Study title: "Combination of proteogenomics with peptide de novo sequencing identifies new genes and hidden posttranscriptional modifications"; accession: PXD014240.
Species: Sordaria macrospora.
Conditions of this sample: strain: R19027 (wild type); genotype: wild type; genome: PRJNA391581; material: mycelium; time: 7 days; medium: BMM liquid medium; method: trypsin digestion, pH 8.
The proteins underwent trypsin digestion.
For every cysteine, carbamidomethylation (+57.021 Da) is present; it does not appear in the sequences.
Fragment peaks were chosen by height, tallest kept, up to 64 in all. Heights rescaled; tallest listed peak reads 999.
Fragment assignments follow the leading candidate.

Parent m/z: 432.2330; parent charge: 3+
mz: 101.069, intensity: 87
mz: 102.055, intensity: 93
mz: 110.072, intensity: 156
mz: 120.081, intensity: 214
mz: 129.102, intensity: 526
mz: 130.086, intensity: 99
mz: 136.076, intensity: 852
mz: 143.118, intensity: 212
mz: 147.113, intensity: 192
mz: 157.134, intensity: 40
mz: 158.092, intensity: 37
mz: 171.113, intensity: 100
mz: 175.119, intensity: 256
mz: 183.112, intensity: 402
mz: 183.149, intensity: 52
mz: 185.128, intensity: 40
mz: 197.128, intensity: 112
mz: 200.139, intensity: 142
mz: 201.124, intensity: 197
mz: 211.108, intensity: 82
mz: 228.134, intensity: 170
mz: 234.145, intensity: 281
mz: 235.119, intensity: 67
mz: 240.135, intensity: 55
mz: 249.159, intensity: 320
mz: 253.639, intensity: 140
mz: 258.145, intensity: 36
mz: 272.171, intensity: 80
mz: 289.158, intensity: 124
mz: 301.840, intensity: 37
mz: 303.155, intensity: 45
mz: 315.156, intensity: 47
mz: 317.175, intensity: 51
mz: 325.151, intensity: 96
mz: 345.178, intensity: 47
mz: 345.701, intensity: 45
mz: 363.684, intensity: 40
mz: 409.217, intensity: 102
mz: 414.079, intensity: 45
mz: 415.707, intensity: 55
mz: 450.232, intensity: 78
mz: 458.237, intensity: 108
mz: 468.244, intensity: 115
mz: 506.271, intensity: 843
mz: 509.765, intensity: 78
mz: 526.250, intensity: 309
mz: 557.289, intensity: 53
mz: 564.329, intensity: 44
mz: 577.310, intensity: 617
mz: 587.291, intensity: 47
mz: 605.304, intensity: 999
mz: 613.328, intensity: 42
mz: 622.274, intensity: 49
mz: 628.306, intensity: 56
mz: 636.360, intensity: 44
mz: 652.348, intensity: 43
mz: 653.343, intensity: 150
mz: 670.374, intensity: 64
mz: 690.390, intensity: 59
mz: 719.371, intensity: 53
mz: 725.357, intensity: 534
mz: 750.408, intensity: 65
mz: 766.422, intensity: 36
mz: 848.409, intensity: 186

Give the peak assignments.
imm Q: 101.069
imm H: 110.072
imm Y: 136.076
int IA-CO: 157.134
y_1-NH3: 158.092
y_1: 175.119
int IA: 185.128
a_2: 197.128
y_4++: 253.639
y_5++: 289.158
b_5++: 303.155
y_6++: 345.701
y_3: 409.217
b_4-H2O: 450.232
b_4: 468.244
y_4: 506.271
y_5: 577.310
b_5-H2O: 587.291
b_5: 605.304
y_6: 690.390

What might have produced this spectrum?
(pyro)-QIKDHIAPYAR
Assignment confidence: probable

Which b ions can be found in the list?
b4 and b5.